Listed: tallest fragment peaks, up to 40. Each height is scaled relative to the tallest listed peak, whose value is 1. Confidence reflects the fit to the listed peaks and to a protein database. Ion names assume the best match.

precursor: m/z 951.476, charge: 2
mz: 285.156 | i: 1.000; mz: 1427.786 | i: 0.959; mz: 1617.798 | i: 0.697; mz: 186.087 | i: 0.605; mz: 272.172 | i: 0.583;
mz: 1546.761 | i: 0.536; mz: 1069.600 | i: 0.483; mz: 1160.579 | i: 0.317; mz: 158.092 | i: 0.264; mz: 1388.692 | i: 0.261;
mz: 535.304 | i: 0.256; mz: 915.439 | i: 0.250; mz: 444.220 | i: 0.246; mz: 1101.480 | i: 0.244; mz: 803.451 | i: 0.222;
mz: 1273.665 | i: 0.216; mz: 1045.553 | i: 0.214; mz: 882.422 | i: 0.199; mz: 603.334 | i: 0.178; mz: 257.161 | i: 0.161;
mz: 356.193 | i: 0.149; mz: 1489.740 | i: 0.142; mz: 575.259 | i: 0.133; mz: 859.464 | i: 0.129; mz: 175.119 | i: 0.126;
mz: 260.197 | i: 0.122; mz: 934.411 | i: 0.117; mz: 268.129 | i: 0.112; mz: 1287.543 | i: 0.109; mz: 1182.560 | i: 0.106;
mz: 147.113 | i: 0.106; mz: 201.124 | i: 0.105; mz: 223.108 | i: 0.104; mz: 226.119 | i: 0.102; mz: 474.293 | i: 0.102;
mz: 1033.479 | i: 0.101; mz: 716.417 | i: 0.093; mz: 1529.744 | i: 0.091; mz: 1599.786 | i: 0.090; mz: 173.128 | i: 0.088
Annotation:
| m/z | ion |
|---|---|
| 285.156 | b3 |
| 1617.798 | y15 |
| 186.087 | b2 |
| 1546.761 | y14 |
| 1160.579 | y10 |
| 158.092 | a2 |
| 1388.692 | y12 |
| 803.451 | y7 |
| 1273.665 | y11 |
| 1045.553 | y9 |
| 603.334 | y5 |
| 257.161 | a3 |
| 356.193 | b4 |
| 1489.740 | y13 |
| 260.197 | y2 |
| 268.129 | b3-NH3 |
| 147.113 | y1 |
| 201.124 | SI internal |
| 474.293 | y4 |
| 716.417 | y6 |
| 1529.744 | y14-NH3 |
| 1599.786 | y15-H2O |
| 173.128 | SI-CO internal |
Best match: NAVAGTDLDNQSIEDVIK
Match probability: 99%
Theoretical neutral mass: 1900.9378 Da; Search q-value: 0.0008; Protein match: Superoxide dismutase [Fe] (sodB, P77968); Position in protein: 41-58; Taxon: Synechocystis sp.; Measured neutral mass: 1900.937 Da; Cleavage: one end was not made by the enzyme

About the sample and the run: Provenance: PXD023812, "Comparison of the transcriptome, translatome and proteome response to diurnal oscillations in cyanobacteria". The sample originates from Synechocystis sp. PCC 6803 substr. GT-I. The protease here was trypsin. Which instrument and fragmentation? Q Exactive HF and HCD.